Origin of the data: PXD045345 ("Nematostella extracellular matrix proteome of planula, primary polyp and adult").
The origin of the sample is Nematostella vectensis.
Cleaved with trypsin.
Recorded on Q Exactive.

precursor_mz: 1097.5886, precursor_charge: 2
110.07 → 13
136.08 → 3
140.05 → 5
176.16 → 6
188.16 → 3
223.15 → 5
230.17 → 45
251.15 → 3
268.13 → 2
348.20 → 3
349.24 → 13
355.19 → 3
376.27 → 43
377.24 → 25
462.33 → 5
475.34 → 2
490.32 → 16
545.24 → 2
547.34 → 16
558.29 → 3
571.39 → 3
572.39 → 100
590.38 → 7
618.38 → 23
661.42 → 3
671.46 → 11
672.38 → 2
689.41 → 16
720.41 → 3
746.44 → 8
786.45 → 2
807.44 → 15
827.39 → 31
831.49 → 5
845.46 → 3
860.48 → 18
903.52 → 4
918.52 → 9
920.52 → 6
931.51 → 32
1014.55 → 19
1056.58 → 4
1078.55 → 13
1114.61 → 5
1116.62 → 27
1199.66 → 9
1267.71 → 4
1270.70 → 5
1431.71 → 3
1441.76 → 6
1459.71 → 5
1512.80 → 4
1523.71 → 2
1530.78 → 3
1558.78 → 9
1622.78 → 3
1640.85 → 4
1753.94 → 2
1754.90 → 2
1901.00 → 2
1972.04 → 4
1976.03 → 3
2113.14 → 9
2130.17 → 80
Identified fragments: 376.27 y1, 475.34 y2, 572.39 y3, 671.46 y4, 831.49 y5, 918.52 y6, 1116.62 y8, 377.24 b1, 490.32 b2, 547.34 b3, 618.38 b4, 689.41 b5, 746.44 b6, 860.48 b7, 931.51 b8, 1078.55 b9, 1523.71 b13, 1622.78 b14, 1199.66 y9-CH4SO, 1270.70 y10-CH4SO, 1431.71 y11-NH3, 1441.76 y12-CH4SO, 1512.80 y13-CH4SO, 1558.78 y13-H2O, 1640.85 y15-CH4SO, 1753.94 y16-CH4SO, 1014.55 b9-CH4SO, 1459.71 b13-CH4SO, 1754.90 b16-CH4SO, 349.24 a1, 462.33 a2, 590.38 a4, 661.42 a5, 903.52 a8, 545.24 int. PTSC(cam)V, 230.17 tag ion
Peptide call: (tmt)-FLGAAGNAM(ox)PTSC(cam)VPVK(tmt)
Chance of being right: 99%
Elemental formula: C91[13C]8H162N22[15N]2O27S2; Precursor mass error: -3.0 ppm; Bonds covered: 15 of 16; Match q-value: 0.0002